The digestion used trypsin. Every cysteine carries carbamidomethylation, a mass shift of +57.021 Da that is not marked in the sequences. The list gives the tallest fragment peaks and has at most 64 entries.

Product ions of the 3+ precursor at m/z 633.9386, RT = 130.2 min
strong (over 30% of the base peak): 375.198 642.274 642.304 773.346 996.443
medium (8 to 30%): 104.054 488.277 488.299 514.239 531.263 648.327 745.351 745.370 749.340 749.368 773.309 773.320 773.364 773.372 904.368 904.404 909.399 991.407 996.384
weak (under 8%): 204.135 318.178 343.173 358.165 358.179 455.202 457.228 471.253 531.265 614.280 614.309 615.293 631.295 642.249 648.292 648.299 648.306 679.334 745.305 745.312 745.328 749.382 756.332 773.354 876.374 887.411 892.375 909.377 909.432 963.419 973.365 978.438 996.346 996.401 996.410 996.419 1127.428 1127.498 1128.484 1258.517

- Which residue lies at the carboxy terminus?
  The residue is lysine (K).

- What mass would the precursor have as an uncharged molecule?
  1898.794 Da [(m/z − 1.00728) × 3].

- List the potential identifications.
  RGENGQMMSCTCLGNGK, 99%

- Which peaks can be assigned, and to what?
  104.054 immonium M, 204.135 y2, 318.178 y3, 343.173 b3, 358.165 y4-NH3, 375.198 y4, 455.202 y8++, 457.228 b4, 471.253 y5-NH3, 488.277 y5, 514.239 b5, 614.309 a6, 631.295 y6-NH3, 642.304 b6, 648.306 y6, 745.351 a7, 749.368 y7, 756.332 b7-NH3, 773.346 b7, 876.374 a8, 892.375 y8-NH3, 904.368 b8, 909.399 y8, 963.419 a9, 973.365 b9-H2O, 978.438 y9-H2O, 991.407 b9, 996.419 y9, 1127.498 y10, 1128.484 y10 M+1, 1258.517 y11

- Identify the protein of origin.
  Fibronectin (fn1, Q91740), residues 2362 to 2378; number of other genes with the same peptide: 3.